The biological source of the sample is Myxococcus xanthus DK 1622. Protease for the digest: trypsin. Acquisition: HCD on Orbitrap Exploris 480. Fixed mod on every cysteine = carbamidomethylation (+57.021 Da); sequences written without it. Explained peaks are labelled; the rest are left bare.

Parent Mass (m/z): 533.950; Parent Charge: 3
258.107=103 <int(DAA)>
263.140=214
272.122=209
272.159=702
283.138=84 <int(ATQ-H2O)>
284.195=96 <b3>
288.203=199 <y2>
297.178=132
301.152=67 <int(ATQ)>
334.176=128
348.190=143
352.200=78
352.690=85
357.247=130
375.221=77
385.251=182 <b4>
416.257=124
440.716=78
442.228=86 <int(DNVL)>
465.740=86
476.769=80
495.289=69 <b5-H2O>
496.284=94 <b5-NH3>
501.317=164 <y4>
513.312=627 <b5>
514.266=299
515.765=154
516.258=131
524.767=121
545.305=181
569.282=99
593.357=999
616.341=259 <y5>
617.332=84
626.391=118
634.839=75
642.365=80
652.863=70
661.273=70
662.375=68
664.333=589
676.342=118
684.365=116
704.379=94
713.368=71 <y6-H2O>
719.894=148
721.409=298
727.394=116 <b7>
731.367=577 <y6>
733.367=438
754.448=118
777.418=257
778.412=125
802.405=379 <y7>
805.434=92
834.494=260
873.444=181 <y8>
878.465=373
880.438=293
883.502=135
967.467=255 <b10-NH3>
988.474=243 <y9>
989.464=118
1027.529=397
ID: VLATQVDAADDNVLR (0.99)
Elemental formula: C67H114N20O25
Calculated mass: 1598.8264 Da
Explained intensity: 30%
Backbone bonds with an ion: 10 of 14
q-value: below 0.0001
Protein match: Alanine--tRNA ligase (alaS, Q1D084)
Protein's organism: Myxococcus xanthus